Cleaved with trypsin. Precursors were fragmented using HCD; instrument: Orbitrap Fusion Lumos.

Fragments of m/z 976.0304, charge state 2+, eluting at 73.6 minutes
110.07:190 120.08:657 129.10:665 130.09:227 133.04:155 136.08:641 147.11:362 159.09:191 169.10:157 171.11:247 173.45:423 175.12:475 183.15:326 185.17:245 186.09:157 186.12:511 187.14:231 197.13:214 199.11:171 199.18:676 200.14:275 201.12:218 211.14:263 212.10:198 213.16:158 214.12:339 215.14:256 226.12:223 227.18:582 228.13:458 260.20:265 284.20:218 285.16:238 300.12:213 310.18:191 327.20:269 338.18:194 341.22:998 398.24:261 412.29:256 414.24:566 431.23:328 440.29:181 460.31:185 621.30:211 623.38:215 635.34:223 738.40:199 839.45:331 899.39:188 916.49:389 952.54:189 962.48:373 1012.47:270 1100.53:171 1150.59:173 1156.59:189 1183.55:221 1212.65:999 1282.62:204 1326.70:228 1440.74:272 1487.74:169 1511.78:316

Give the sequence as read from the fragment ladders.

The precursor m/z of 976.0304 at charge 2+ translates to a neutral mass of 1950.046 Da.

For the y series, read from the C-terminus and start from water plus a proton (19.018):
y1 147.11: +128.09 = K
y2 260.20: +113.09 = L/I
y4 460.31: +200.11 = a gap consistent with L/I + S, or T + V
y5 623.38: +163.07 = Y
y6 738.40: +115.02 = D
y7 839.45: +101.05 = T
y8 952.54: +113.09 = L/I
y10 1212.65: +260.11 = a gap consistent with L/I + M(+15.99), or P + Y
y11 1326.70: +114.05 = N
y12 1440.74: +114.04 = N
y13 1511.78: +71.04 = A
Between the last y ion and the whole peptide (MH+): 439.27 = residues left unassigned

b series, read from the N-terminus, starting from a proton (1.007):
b2 227.18: +226.17 = tentatively L/I + L/I
b3 341.22: +114.04 = N
b4 440.29: +99.07 = V

That gives [226.17]NVANN[260.11]LTDY[200.11]LK; these steps do not settle the rest. I and L are not distinguished.

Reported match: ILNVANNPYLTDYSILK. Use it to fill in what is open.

IL accounts for the 226.17 gap (calc. 226.168).
PY accounts for the 260.11 gap (calc. 260.116).
SI accounts for the 200.11 gap (calc. 200.116).
Calculated mass 1950.046 Da; observed 1950.046 Da.

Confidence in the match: 0.99
Fragment annotation: 147.11 = y1, 260.20 = y2, 460.31 = y4, 623.38 = y5, 738.40 = y6, 839.45 = y7, 952.54 = y8, 1212.65 = y10, 1326.70 = y11, 1440.74 = y12, 1511.78 = y13, 227.18 = b2, 341.22 = b3, 440.29 = b4, 129.10 = y1-H2O, 130.09 = y1-NH3, 199.18 = a2, 412.29 = a4, 285.16 = internal NVA, 327.20 = internal LNV, 398.24 = internal LNVA, 136.08 = Y immonium